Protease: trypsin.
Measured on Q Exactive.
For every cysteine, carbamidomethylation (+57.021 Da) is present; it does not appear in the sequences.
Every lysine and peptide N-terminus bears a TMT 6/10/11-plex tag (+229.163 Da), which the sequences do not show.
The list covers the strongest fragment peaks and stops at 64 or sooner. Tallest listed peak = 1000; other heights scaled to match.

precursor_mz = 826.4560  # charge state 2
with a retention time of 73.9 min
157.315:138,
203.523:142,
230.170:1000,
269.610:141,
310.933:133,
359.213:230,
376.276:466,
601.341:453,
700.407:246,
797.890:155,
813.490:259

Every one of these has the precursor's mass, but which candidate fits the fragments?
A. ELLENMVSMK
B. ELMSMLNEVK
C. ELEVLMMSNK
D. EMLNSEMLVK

Option: C; peptide: ELEVLMMSNK. Matched b and y ions stand at 2 for A, 2 for B, 5 for C and 2 for D.

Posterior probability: 0.99
Annotated peaks: tag ion 230.170, y1 376.276, b3 601.341, b5 813.490, b4 700.407, b1 359.213